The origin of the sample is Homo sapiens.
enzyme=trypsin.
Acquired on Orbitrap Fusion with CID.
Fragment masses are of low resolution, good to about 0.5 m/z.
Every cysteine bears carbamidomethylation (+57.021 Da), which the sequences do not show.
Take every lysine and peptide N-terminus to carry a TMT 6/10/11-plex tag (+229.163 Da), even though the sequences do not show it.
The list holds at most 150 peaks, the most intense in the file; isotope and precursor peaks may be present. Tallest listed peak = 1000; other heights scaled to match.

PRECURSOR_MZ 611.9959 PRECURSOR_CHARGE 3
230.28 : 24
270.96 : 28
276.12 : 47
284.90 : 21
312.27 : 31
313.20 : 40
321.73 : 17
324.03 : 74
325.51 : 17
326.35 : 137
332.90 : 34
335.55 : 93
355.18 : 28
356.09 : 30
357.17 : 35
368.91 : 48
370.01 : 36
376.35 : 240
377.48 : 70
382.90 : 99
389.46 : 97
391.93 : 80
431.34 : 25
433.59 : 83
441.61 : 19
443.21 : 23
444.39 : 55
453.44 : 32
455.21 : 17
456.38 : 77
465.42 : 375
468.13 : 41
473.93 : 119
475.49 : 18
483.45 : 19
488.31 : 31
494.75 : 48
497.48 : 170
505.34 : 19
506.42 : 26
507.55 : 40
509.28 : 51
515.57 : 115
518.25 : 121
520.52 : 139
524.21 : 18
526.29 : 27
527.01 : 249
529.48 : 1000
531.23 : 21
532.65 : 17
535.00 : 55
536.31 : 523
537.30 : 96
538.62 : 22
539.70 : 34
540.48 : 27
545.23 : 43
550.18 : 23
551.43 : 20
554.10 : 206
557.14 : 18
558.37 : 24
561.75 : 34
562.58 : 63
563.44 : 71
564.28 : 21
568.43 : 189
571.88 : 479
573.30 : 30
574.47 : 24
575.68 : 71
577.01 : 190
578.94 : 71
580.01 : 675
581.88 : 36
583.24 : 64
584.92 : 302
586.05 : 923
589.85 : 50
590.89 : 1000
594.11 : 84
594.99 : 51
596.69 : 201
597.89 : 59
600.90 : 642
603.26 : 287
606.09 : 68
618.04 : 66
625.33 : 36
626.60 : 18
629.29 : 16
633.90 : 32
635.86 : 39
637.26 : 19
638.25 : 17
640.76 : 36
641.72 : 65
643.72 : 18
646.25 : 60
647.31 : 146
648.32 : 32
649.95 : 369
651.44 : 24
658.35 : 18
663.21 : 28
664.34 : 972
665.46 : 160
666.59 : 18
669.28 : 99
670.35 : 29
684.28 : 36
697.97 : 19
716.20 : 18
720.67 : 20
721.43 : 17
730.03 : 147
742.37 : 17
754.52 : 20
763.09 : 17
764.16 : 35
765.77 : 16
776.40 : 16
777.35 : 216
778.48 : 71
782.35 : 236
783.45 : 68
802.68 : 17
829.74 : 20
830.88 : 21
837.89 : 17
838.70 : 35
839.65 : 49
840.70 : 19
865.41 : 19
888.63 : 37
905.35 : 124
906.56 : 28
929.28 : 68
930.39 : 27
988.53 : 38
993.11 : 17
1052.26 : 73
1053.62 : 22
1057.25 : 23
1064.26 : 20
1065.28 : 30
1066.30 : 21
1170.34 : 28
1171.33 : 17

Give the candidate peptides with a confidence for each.
NSHTIM(ox)QIQCK
Confidence in the match: high, 99%
Other candidates: none found

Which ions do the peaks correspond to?
335.55 [b4 2+], 376.35 [y1], 377.48 [y1 M+1], 382.90 [b5-H2O 2+], 389.46 [y4 2+], 431.34 [b2], 465.42 [b6 2+], 518.25 [y2-H2O or y6-NH3 2+], 520.52 [b7-H2O 2+], 527.01 [y6 2+], 529.48 [b7 2+], 536.31 [y2], 537.30 [y2 M+1], 568.43 [b3], 577.01 [b8-H2O 2+], 586.05 [b8 2+], 647.31 [y3-NH3], 648.32 [y3-NH3 M+1], 649.95 [b9 2+], 664.34 [y3], 665.46 [y3 M+1], 669.28 [b4], 670.35 [b4 M+1], 730.03 [b10 2+], 777.35 [y4], 778.48 [y4 M+1], 782.35 [b5], 783.45 [b5 M+1], 905.35 [y5]

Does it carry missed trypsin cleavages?
No, none.

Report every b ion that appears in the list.
b2, b3, b4, b5, b6, b7, b8, b9 and b10.

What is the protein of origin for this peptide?
Phosphatidylinositol 4,5-bisphosphate 3-kinase catalytic subunit alpha isoform (PIK3CA, P42336), residues 853 to 863.